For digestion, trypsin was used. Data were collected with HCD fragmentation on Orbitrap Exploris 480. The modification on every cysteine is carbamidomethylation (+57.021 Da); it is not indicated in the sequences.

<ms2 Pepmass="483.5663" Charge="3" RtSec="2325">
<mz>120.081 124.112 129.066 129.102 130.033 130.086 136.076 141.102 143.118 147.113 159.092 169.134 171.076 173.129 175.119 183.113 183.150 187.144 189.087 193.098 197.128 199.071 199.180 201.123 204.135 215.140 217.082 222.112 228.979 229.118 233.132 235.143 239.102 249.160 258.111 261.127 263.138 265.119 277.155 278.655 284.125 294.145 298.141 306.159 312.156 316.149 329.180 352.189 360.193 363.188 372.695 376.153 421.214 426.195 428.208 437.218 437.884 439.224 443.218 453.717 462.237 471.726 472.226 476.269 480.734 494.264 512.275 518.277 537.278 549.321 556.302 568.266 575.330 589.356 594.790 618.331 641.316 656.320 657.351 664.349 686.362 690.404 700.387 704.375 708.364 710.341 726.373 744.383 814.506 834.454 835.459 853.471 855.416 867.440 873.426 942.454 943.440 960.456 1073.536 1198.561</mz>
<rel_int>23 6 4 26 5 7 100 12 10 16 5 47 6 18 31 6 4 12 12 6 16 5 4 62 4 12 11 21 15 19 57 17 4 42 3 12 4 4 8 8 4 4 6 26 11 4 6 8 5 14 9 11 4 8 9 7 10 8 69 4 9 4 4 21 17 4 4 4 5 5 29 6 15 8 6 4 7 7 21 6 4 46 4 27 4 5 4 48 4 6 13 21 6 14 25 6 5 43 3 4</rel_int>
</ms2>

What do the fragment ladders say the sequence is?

The 3+ precursor at m/z 483.5663 corresponds to a neutral mass of 1447.677 Da.

y-ion series, C-terminus onward, starting at 19.018 (water plus a proton):
y1 175.119: +156.101 = R
y2 306.159: +131.040 = M
y3 443.218: +137.059 = H
y4 556.302: +113.084 = L/I
y5 657.351: +101.049 = T
y6 744.383: +87.032 = S
y7 873.426: +129.043 = E
y8 960.456: +87.030 = S
y9 1073.536: +113.080 = L/I
Step from the final y ion to the whole peptide (MH+): 375.15 = a gap of unknown composition

The b ions, taken from the N-terminus, build up from a proton (1.007):
b2 261.127: +260.120 = possibly L/I + M(+15.99), or P + Y (order not shown)
b3 376.153: +115.026 = D

These steps get as far as [gap 260.120]DLSESTLHMR, leaving the gaps open. Mass does not tell L from I, so L stands for either.

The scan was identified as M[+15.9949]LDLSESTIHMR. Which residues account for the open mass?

M[+15.9949]L accounts for the 260.120 gap (calc. 260.119).
The peptide's calculated mass is 1447.680 Da.

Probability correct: 0.99
Assigned peaks: 175.119 (y1), 197.128 (b2-CH4SO), 222.112 (y3(2+)), 233.132 (a2), 261.127 (b2), 278.655 (y4(2+)), 298.141 (DLS-H2O internal), 306.159 (y2), 312.156 (b3-CH4SO), 316.149 (DLS internal), 329.180 (y5(2+)), 372.695 (y6(2+)), 376.153 (b3), 426.195 (y3-NH3), 428.208 (y7-H2O(2+)), 437.218 (y7(2+)), 443.218 (y3), 462.237 (precursor-CH4SO(3+)), 471.726 (y8-H2O(2+)), 472.226 (y8-H2O(2+) M+1), 480.734 (y8(2+)), 512.275 (b5-CH4SO), 537.278 (y9(2+)), 556.302 (y4), 594.790 (y10(2+)), 641.316 (b6-CH4SO), 657.351 (y5), 726.373 (y6-H2O), 744.383 (y6), 855.416 (y7-H2O), 873.426 (y7), 942.454 (y8-H2O), 960.456 (y8), 1073.536 (y9)
Probably mixed in: IYTILSEK, 2+, precursor 483.78. Ions: 147.113 (y1), 277.155 (b2), 363.188 (y3), 476.269 (y4), 589.356 (y5), 690.404 (y6), 853.471 (y7)